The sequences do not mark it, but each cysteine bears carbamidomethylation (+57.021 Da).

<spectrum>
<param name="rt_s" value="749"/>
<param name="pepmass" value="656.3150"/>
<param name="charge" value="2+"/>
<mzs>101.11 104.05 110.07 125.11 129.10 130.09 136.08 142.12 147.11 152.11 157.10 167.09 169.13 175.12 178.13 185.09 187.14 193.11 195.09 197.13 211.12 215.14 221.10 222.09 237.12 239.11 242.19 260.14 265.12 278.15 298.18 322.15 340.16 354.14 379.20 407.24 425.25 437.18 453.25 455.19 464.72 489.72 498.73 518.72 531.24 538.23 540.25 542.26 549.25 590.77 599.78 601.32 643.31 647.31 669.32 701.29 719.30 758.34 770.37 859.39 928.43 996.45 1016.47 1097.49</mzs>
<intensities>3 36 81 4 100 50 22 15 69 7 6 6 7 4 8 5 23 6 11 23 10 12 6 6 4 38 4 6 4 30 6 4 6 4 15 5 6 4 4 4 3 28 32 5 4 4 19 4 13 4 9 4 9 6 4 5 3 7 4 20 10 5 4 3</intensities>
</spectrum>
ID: LTTHTDTYTMK
Match confidence: very high, 99%
Bond coverage: 10 of 10
Precursor neutral mass: 1310.615 Da
Residues the ladder does not order: none
Matched peaks:
- 101.11: imm(K)
- 104.05: imm(M)
- 110.07: imm(H)
- 129.10: y1-H2O
- 130.09: y1-NH3
- 136.08: imm(Y)
- 147.11: y1
- 187.14: a2
- 197.13: b2-H2O
- 211.12: int(TH-CO)
- 215.14: b2
- 221.10: int(TH-H2O)
- 237.12: int(TY-CO)
- 239.11: int(TH)
- 260.14: y2-H2O
- 265.12: int(TY)
- 278.15: y2
- 298.18: b3-H2O
- 322.15: int(TTH-H2O)
- 340.16: int(TTH)
- 354.14: int(HTD)
- 379.20: y3
- 425.25: a4
- 453.25: b4
- 455.19: int(THTD)
- 489.72: y8-H2O^2
- 498.73: y8^2
- 540.25: y9-H2O^2
- 542.26: y4
- 549.25: y9^2
- 590.77: y10-H2O^2
- 599.78: y10^2
- 643.31: y5
- 647.31: prec-H2O^2
- 669.32: b6
- 758.34: y6
- 770.37: b7
- 859.39: y7
- 996.45: y8
- 1016.47: b9-H2O
- 1097.49: y9

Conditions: The protease here was trypsin. Fragmentation: HCD; instrument: Q Exactive.